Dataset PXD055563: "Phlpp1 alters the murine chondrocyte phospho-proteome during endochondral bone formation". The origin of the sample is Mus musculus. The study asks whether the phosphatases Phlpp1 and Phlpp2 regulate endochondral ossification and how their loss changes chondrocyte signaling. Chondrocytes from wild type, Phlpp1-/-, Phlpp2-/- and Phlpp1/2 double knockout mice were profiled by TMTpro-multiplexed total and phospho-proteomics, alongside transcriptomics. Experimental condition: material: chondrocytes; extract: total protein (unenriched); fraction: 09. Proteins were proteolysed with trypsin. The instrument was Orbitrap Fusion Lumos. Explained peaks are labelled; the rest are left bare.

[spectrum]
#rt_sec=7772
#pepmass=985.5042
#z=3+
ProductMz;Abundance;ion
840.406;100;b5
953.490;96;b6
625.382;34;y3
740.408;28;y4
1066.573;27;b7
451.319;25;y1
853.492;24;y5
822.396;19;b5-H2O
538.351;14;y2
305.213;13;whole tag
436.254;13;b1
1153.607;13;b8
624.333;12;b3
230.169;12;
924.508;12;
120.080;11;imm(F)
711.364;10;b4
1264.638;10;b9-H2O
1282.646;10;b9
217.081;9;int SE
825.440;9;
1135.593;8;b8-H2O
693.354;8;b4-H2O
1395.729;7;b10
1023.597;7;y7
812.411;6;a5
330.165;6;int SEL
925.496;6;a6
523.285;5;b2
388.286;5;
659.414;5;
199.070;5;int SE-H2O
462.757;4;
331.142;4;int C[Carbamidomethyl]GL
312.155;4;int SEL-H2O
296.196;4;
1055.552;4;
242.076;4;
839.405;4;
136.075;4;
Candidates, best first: {"[TMTpro]-MSTSELISELFNDC[Carbamidomethyl]GLLDSSK[TMTpro]": 0.99}
Modifications: a TMTpro tag on the N-terminus, carbamidomethylation on C14 and a TMTpro tag on K21
Chemical formula: C114[13C]14H210N26[15N]4O44S2
Calculated mass: 2953.4910 Da
Share of listed intensity explained: 89%
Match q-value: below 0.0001
Taxon: Mus musculus
Observed mass: 2953.491 Da
Order not shown by the fragments: F11-C14, G15-L16